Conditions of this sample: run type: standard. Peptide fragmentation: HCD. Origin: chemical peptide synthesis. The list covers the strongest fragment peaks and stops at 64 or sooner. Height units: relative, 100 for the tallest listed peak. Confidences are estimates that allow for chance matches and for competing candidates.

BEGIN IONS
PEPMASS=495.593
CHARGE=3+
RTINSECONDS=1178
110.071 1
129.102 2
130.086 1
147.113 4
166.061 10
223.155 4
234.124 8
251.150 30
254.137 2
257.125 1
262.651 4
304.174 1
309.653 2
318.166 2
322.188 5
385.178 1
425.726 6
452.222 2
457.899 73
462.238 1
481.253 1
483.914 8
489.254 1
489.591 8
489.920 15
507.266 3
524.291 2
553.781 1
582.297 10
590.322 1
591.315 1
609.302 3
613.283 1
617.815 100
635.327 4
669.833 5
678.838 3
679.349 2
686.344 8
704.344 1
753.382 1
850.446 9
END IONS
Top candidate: IHAGQQPYKWEK
Confidence: firm
Competing matches: none
Formula: C69H101N19O18
Matched intensity: 87%
Bond coverage: 8 of 11
Observed mass: 1483.757 Da
Order not fixed by the main ion series: P7-K9, W10-E11
Fragment matches: imm H 110.07; y1-H2O 129.10; y1-NH3 130.09; y1 147.11; a2 223.16; b2 251.15; b5 2+ 254.14; internal-QQ 257.13; b3-H2O 304.17; b6-NH3 2+ 309.65; b6 2+ 318.17; b3 322.19; y6 2+ 425.73; y11 3+ 457.90; y3 462.24; b5-H2O 489.25; p-H2O 3+ 489.59; p-NH3 3+ 489.92; b5 507.27; y8 2+ 553.78; y9 2+ 582.30; y10-NH3 2+ 609.30; y10 2+ 617.82; b6 635.33; b11 2+ 669.83; y11 2+ 686.34; internal-PYKWE 704.34; y6 850.45